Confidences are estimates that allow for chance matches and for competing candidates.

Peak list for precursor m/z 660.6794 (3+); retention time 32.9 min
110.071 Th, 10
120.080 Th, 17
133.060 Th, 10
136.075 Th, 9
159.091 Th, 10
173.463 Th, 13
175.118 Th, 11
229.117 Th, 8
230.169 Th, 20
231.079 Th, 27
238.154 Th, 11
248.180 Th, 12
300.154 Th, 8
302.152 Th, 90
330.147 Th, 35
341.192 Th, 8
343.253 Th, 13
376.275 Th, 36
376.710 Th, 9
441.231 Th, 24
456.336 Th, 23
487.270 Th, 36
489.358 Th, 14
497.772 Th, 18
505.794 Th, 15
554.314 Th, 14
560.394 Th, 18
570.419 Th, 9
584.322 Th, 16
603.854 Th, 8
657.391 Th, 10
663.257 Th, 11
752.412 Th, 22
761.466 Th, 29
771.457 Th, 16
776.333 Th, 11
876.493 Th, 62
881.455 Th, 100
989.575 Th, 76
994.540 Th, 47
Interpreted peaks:
- 881.46: b6
- 994.54: b7
- 487.27: b2
- 752.41: b5
- 230.17: whole tag
- 584.32: b3
- 133.06: y1
- 300.15: ALD internal
Possible sequences:
1. [TMT6plex]-QEPPAELLAALDAQNGN (probable)
Mods: a TMT 6/10/11-plex tag on the N-terminus
Elemental formula: C82[13C]4H139N22[15N]O30
Calculated monoisotopic mass: 1979.0163 Da
Taxon: Chaetomium thermophilum
Observed mass: 1979.016 Da
Stretches of unproven order: Q1-E2, P4-A5, L8-G16

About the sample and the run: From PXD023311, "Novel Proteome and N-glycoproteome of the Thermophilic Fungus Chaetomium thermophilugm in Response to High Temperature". Origin (species): Thermochaetoides thermophila. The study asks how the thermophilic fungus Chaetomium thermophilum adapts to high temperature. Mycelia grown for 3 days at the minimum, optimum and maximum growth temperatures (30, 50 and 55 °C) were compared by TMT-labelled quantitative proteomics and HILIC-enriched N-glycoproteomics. Sample conditions: strain: CGMCC 3.17990; material: mycelium; medium: CCM medium; time: 3 days growth; temperature: 30, 50 and 55 °C mixed in one TMT set; fraction: 8. Peptides were generated by digestion with trypsin. Instrument = Q Exactive Plus; fragmentation = HCD.